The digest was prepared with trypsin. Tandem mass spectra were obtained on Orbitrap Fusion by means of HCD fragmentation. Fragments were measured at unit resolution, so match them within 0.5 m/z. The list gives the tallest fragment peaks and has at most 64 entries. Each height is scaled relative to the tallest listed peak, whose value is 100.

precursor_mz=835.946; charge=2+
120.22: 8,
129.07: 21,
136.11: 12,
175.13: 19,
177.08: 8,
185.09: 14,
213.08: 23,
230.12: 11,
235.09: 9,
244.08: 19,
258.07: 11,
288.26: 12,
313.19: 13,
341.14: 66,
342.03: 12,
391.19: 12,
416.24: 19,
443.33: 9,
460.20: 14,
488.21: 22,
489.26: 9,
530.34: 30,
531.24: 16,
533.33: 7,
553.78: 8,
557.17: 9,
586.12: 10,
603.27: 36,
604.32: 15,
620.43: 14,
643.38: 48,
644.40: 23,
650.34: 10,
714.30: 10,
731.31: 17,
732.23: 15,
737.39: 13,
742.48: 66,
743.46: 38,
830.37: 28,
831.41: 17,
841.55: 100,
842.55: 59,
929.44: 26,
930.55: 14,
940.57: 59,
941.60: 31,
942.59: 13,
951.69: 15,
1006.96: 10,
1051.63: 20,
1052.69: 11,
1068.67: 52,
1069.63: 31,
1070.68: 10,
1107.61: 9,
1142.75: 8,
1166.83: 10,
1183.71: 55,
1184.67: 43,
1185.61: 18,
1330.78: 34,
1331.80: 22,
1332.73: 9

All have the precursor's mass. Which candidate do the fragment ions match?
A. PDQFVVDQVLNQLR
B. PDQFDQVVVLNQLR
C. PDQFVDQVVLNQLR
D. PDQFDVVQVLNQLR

Best fit: B
How many b and y ions does each candidate match? 12 for A, 18 for B, 14 for C and 14 for D.

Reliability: 0.99
Ions assigned:
* 120.22 = immonium F
* 175.13 = y1
* 185.09 = a2
* 213.08 = b2
* 288.26 = y2
* 313.19 = a3
* 341.14 = b3
* 416.24 = y3
* 460.20 = a4
* 488.21 = b4
* 489.26 = b4 iso1
* 530.34 = y4
* 603.27 = b5
* 604.32 = b5 iso1
* 643.38 = y5
* 644.40 = y5 iso1
* 714.30 = b6-NH3
* 731.31 = b6
* 742.48 = y6
* 743.46 = y6 iso1
* 830.37 = b7
* 831.41 = b7 iso1
* 841.55 = y7
* 842.55 = y7 iso1
* 929.44 = b8
* 930.55 = b8 iso1
* 940.57 = y8
* 941.60 = y8 iso1
* 1051.63 = y9-NH3
* 1052.69 = y9-NH3 iso1
* 1068.67 = y9
* 1069.63 = y9 iso1
* 1183.71 = y10
* 1184.67 = y10 iso1
* 1330.78 = y11
* 1331.80 = y11 iso1